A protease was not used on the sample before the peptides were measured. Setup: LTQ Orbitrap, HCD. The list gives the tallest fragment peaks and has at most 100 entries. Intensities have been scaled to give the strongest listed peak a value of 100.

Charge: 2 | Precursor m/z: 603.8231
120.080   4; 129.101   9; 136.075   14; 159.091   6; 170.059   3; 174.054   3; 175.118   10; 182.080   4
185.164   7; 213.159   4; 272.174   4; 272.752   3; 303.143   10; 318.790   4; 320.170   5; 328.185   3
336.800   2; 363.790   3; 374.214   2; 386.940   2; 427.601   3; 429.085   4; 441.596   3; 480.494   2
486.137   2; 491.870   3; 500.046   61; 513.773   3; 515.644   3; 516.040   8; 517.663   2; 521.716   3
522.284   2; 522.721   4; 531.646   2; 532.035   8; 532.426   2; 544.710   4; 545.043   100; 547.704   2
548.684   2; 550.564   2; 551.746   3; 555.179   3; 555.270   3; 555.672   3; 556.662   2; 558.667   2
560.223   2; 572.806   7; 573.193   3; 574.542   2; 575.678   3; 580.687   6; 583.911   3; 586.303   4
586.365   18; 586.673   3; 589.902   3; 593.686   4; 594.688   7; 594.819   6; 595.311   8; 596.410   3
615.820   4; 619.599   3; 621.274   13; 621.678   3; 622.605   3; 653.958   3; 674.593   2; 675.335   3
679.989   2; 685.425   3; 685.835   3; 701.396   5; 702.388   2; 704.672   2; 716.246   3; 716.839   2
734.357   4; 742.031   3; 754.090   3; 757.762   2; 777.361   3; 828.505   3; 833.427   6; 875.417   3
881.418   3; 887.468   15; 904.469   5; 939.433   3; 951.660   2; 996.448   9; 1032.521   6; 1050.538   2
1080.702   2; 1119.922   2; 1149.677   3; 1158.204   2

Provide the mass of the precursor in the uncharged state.
1205.632 Da, which is the difference m/z − 1.00728 multiplied by 2.

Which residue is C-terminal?
Residue: arginine (R).

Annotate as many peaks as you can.
y1 +R (175.118), y3 +AQ (374.214), y5 +IV (586.365), y6 +D (701.396), y7 +W (887.468), y8^2 +R (522.284), b2 +YR (320.170), b4 +WD (621.274), b5 +I (734.357), b6 +V (833.427), b7 +A (904.469), b8 +Q (1032.521), y8-NH3^2 (513.773), b2-NH3 (303.143), prec-H2O^2 (594.819), prec-NH3^2 (595.311), internal DIV (328.185), immonium Y (136.075), immonium W (159.091)

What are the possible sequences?
YRWDIVAQR 0.99

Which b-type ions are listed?
b2, b4, b5, b6, b7 and b8.

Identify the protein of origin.
2'-5'-oligoadenylate synthase-like protein (OASL, Q15646), residues 317 to 325.

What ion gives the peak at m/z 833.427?
At m/z 833.427: b6, corresponding to the first 6 residues (YRWDIV), charge 1+.

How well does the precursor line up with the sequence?
Calculated m/z: 603.8225; error: +0.9 ppm.